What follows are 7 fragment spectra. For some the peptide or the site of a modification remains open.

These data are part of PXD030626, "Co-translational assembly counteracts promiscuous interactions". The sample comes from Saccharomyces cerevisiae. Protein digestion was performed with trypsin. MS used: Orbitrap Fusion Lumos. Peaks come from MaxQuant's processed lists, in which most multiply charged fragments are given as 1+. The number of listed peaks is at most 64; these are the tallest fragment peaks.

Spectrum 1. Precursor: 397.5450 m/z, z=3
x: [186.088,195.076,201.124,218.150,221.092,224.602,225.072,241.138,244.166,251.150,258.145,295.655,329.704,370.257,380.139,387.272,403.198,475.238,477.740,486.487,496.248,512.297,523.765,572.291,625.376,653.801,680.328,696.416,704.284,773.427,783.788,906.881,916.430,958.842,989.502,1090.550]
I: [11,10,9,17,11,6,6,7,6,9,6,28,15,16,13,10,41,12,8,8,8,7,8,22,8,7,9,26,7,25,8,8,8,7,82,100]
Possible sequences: {"VTSEDRDLVR at M+1": 0.99}
Calculated monoisotopic mass: 1188.6099 Da | Bond coverage: 6 of 9 | Residues the ladder does not order: S3-E4, R6-D7, V9-R10
Peak annotations:
387.272 y3 +LVR
329.704 y5^2 +RD
773.427 y6 +D
989.502 y8 +SE
1090.550 y9 +T
201.124 b2 +VT
916.430 b8

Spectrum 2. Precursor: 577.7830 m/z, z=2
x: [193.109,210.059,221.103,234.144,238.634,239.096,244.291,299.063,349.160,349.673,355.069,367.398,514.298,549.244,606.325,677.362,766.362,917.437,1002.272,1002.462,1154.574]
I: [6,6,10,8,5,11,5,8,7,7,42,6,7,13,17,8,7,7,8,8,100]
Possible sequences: {"NPHEALMQSK": 0.80}
Peak annotations:
234.144 y2 +SK
606.325 y5 +LMQ
677.362 y6 +A
349.160 b3 +NPH
549.244 b5 +EA

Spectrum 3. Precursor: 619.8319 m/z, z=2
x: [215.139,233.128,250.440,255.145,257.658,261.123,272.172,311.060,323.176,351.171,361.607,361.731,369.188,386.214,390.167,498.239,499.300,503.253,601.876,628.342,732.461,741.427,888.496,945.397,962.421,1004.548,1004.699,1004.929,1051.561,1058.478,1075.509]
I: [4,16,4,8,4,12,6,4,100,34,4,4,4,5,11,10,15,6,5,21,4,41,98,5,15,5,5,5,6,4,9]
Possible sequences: none found

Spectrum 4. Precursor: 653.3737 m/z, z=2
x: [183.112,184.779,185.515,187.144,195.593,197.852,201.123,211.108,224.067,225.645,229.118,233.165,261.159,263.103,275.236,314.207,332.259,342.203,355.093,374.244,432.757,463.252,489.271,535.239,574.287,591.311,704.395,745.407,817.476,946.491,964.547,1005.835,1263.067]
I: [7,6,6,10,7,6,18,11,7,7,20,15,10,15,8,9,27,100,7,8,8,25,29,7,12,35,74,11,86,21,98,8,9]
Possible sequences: {"[Formyl]-SILFIIQNTTK": 0.85}
Calculated monoisotopic mass: 1304.7340 Da | Bond coverage: 6 of 10 | Residues the ladder does not order: S1-I2, N8-K11
Peak annotations:
463.252 y4
591.311 y5 +Q
704.395 y6 +I
817.476 y7 +I
964.547 y8 +F
229.118 b2 +[Formyl]-SI
342.203 b3 +L
489.271 b4 +F
574.287 y5-NH3
211.108 b2-H2O
201.123 a2
314.207 a3
233.165 int LF-CO
261.159 int LF
374.244 int ILF

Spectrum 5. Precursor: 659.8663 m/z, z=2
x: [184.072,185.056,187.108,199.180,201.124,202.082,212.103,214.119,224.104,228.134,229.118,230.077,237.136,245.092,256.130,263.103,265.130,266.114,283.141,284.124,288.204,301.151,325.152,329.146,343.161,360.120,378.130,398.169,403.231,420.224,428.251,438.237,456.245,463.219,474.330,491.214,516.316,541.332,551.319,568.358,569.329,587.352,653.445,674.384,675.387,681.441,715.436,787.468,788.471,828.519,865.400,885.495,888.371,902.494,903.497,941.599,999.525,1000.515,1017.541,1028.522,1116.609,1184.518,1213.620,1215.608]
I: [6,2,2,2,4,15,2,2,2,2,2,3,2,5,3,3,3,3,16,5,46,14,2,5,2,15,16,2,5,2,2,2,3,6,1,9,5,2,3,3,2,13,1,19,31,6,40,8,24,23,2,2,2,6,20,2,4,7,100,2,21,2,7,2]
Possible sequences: {"[Formyl]-FSDLIGPSTLIK": 0.40}
Peak annotations:
474.330 y4
715.436 y7 +GPS
828.519 y8 +I
941.599 y9 +L
263.103 b2 +[Formyl]-FS
378.130 b3 +D
491.214 b4 +L
245.092 b2-H2O
360.120 b3-H2O
463.219 a4
343.161 int GPST

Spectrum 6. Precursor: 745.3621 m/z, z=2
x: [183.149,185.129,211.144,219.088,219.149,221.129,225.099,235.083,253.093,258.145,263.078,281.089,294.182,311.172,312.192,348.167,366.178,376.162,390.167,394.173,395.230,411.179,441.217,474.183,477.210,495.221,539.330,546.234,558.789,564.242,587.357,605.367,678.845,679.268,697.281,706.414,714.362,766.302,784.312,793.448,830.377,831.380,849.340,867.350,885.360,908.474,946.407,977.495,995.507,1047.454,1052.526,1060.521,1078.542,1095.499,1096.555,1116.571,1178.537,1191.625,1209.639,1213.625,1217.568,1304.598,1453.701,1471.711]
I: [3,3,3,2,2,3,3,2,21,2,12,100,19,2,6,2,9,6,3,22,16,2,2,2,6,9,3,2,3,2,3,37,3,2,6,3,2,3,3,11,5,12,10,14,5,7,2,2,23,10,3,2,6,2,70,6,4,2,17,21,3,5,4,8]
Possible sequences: {"[Formyl]-DHITSDSTPLTFK": 0.80}
Peak annotations:
294.182 y2 +FK
395.230 y3 +T
605.367 y5 +PL
706.414 y6 +T
793.448 y7 +S
908.474 y8 +D
995.507 y9 +S
1096.555 y10 +T
1209.639 y11 +I
281.089 b2 +[Formyl]-DH
394.173 b3 +I
495.221 b4 +T
697.281 b6 +SD
784.312 b7 +S
885.360 b8 +T
1095.499 b10 +PL
587.357 y5-H2O
977.495 y9-H2O
1078.542 y10-H2O
1191.625 y11-H2O
263.078 b2-H2O
376.162 b3-H2O
477.210 b4-H2O
564.242 b5-H2O
679.268 b6-H2O
766.302 b7-H2O
867.350 b8-H2O
1178.537 b11-H2O
253.093 a2
366.178 a3
183.149 int PL-CO
211.144 int PL
312.192 int TPL

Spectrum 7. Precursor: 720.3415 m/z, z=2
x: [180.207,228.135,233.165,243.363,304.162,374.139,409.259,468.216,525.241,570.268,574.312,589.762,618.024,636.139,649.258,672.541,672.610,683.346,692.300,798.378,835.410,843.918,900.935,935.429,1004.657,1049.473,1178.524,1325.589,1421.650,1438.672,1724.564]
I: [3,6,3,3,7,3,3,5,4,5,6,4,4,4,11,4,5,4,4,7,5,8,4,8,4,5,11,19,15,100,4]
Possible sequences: {"IFENHDIHEER at M+1": 0.99}
Calculated monoisotopic mass: 1437.6637 Da | Bond coverage: 8 of 10 | Residues the ladder does not order: H8-E9, E10-R11
Peak annotations:
304.162 y2 +ER
570.268 y4 +HE
683.346 y5 +I
798.378 y6 +D
935.429 y7 +H
468.216 y7^2
1049.473 y8 +N
525.241 y8^2
1178.524 y9 +E
589.762 y9^2
1325.589 y10 +F
233.165 a2
1438.672 p